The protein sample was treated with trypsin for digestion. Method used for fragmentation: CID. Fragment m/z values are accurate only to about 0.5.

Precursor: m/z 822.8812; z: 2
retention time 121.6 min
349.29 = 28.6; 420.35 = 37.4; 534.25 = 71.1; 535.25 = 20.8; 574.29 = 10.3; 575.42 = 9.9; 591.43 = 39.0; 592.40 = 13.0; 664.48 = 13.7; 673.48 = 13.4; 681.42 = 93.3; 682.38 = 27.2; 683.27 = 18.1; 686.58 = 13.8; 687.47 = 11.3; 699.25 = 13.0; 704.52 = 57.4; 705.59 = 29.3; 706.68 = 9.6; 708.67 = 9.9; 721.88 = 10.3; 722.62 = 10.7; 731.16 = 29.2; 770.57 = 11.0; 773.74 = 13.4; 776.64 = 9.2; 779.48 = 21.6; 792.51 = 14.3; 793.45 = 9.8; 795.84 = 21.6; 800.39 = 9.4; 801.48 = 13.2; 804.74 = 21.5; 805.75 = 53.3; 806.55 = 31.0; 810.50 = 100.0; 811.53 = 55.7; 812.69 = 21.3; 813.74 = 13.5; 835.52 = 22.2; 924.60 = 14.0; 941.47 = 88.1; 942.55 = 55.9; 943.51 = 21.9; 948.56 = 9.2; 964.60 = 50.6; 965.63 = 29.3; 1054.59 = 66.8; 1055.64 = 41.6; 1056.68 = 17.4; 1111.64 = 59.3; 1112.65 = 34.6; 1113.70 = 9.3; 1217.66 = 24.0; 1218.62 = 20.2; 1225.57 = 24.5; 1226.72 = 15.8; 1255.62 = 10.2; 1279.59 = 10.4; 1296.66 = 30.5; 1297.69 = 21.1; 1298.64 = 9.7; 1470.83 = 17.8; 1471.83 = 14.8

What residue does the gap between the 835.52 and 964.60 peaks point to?
The gap amounts to 129.08; the matching residue is glutamate (E) at residue mass 129.04.

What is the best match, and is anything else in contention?
ALDQYLMEFNAC(+71.04)R (confidence 90%)

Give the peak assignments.
349.29: y2+ | 420.35: y3+ | 534.25: y4+ | 535.25: y4+ isotope | 574.29: b5-NH3+ | 591.43: b5+ | 592.40: b5+ isotope | 664.48: y5-NH3+ or y10-H2O++ | 673.48: y10++ | 681.42: y5+ | 682.38: y5+ isotope | 704.52: b6+ | 705.59: b6+ isotope | 731.16: y11++ | 810.50: y6+ | 811.53: y6+ isotope | 835.52: b7+ | 941.47: y7+ | 942.55: y7+ isotope | 964.60: b8+ | 965.63: b8+ isotope | 1054.59: y8+ | 1055.64: y8+ isotope | 1111.64: b9+ | 1112.65: b9+ isotope | 1217.66: y9+ | 1218.62: y9+ isotope | 1225.57: b10+ | 1226.72: b10+ isotope | 1279.59: b11-NH3+ | 1296.66: b11+ | 1297.69: b11+ isotope | 1470.83: b12+ | 1471.83: b12+ isotope

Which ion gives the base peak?
m/z 810.50 corresponds to y6+, i.e. the last 6 residues (EFNACR), charge 1+.

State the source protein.
Complement component C8 alpha chain (C8A, P07357), residues 486 to 498.